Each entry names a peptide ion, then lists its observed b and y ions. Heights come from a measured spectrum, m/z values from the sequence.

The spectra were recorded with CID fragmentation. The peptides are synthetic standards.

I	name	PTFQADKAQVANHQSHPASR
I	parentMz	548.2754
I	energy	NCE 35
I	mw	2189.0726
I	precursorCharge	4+
peak_mz	height	annotation
199.1077	0.04	b2
215.6241	0.03	y4^2
327.6695	0.03	y6^2
346.1761	0.01	b3
368.8480	0.01	y10^3
391.6988	0.01	y7^2
401.8708	0.02	y11^3
430.2408	0.17	y4
444.5569	0.01	y12^3
460.2283	0.03	y8^2
468.2360	0.06	y13^3
474.2347	0.03	b4
494.2484	0.03	b9^2
510.9343	0.06	y14^3
512.9233	0.06	b14^3
517.2498	0.06	y9^2
552.7683	0.02	y10^2
567.2997	0.07	y5
572.9557	0.22	y16^3
579.3011	0.04	b11^2
587.6203	0.02	b16^3
602.3025	0.07	y11^2
615.6418	0.18	y17^3
636.3226	0.01	b12^2
654.3318	0.10	y6
660.2988	0.07	b6
664.6647	1.00	y18^3
666.3318	0.07	y12^2
698.3472	0.27	y19^3
701.8503	0.14	y13^2
704.8521	0.04	b13^2
765.8978	0.02	y14^2
768.8813	0.01	b14^2
782.3904	0.04	y7
788.3937	0.02	b7
812.3973	0.02	b15^2
823.4113	0.02	y15^2
859.4308	0.06	b8
880.9268	0.03	b16^2

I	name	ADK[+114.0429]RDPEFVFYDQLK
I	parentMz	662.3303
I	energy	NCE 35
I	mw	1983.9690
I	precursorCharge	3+
peak_mz	height	annotation
260.1969	0.02	y2
350.6723	0.02	b5^2
388.2554	0.02	y3
399.1987	0.01	b6^2
407.2107	0.07	y6^2
429.2092	0.02	b3
456.7449	0.05	y7^2
463.7199	0.18	b7^2
503.2824	0.13	y4
530.2791	0.07	y8^2
537.2542	0.54	b8^2
585.3104	0.02	b4
586.7884	1.00	b9^2
594.8004	0.02	y9^2
643.3268	0.53	y10^2
666.3457	0.06	y5
700.3373	0.44	b5
741.8542	0.10	b11^2
778.8908	0.02	y12^2
797.3900	0.01	b6
799.3677	0.05	b12^2
813.4141	0.83	y6
863.3970	0.06	b13^2
899.9598	0.03	y13^2
912.4825	0.29	y7
919.9390	0.09	b14^2
926.4326	0.11	b7
1059.5509	0.15	y8
1073.5011	0.05	b8
1172.5695	0.01	b9

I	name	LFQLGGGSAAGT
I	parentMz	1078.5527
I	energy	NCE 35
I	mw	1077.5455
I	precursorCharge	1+
peak_mz	height	annotation
389.2183	0.01	b3
502.3024	0.05	b4
520.2361	0.04	y7
559.3239	0.08	b5
577.2576	0.16	y8
616.3453	0.04	b6
673.3668	0.07	b7
690.3417	0.18	y9
760.3988	0.20	b8
818.4003	0.16	y10
831.4359	0.60	b9
902.4730	1.00	b10
959.4945	0.65	b11

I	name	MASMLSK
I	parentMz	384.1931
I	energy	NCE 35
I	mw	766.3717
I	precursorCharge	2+
peak_mz	height	annotation
147.1128	0.02	y1
203.0849	0.28	b2
234.1448	0.04	y2
290.1169	0.02	b3
347.2289	0.03	y3
478.2694	0.03	y4
534.2415	0.02	b5
565.3014	1.00	y5
621.2735	0.01	b6
636.3385	0.72	y6

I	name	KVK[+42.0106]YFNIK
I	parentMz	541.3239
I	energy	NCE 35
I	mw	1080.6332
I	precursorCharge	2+
peak_mz	height	annotation
228.1707	0.07	b2
260.1969	0.14	y2
261.1577	0.01	y4^2
281.1734	0.02	b4^2
342.6894	0.01	y5^2
354.7076	0.02	b5^2
374.2398	0.08	y3
398.2762	0.15	b3
411.7291	0.05	b6^2
427.7422	0.07	y6^2
468.2711	0.17	b7^2
477.2764	0.48	y7^2
521.3082	0.15	y4
561.3395	0.13	b4
684.3715	0.42	y5
708.4079	0.16	b5
822.4509	0.47	b6
854.4771	0.75	y6
935.5349	1.00	b7
953.5455	1.00	y7

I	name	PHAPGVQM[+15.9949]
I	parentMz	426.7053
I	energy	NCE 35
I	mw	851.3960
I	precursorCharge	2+
peak_mz	height	annotation
166.0532	0.42	y1
235.1190	0.68	b2
294.1118	0.49	y2
306.1561	0.44	b3
344.1823	0.11	b7^2
393.1802	0.05	y3
403.2088	0.02	b4
450.2017	0.04	y4
460.2303	0.05	b5
547.2545	0.86	y5
559.2987	1.00	b6
618.2916	0.09	y6
687.3573	0.81	b7